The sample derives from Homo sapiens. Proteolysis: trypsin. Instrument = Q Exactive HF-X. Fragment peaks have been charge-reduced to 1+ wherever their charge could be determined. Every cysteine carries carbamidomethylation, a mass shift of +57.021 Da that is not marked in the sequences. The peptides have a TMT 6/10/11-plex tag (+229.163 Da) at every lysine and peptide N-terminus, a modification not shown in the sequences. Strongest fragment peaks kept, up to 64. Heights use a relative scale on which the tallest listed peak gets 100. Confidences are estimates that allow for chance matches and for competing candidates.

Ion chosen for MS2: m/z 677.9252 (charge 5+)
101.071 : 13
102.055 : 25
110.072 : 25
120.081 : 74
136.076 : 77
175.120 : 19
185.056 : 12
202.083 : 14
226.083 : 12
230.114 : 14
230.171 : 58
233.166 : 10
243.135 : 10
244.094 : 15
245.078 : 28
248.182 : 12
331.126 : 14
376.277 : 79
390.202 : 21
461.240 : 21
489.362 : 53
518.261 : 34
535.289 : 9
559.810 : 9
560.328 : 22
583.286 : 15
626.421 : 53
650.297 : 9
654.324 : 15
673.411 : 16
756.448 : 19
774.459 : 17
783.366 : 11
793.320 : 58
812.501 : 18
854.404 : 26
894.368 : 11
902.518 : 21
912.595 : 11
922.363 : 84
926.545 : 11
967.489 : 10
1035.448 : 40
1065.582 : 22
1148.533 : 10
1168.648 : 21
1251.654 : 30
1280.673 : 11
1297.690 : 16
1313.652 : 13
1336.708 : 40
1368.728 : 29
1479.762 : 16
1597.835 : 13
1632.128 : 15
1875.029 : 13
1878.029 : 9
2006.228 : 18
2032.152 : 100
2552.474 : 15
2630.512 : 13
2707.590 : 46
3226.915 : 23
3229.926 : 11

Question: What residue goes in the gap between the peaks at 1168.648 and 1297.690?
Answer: The residue matching the gap of 129.042 is glutamate (E), residue mass 129.043.

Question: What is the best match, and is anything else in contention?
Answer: CAGCDELIFSNEYTQAENQNWHLK
How sure: almost certain, 99%

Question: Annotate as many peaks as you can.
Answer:
y(1)	376.277
y(2)	489.362
y(3)	626.421
y(4)	812.501
y(5)	926.545
y(7)	1168.648
y(8)	1297.690
y(9)	1368.728
y(11)	1597.835
b(1)	390.202
b(2)	461.240
b(3)	518.261
b(5)	793.320
b(6)	922.363
b(7)	1035.448
b(8)	1148.533
y(8)-NH3	1280.673
y(10)-NH3	1479.762
a(6)	894.368
int. SN	202.083
int. NE-H2O	226.083
int. TQ	230.114
int. EL	243.135
int. NE	244.094
int. DE	245.078
int. SNE	331.126
immonium Q	101.071
immonium E	102.055
immonium H	110.072
immonium F	120.081
immonium Y	136.076
whole tag	230.171

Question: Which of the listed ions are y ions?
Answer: y1, y2, y3, y4, y5, y7, y8, y9 and y11.

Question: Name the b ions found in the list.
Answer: b1, b2, b3, b5, b6, b7 and b8.

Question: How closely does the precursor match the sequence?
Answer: That is an error of -0.4 ppm, since the calculated m/z is 677.9255.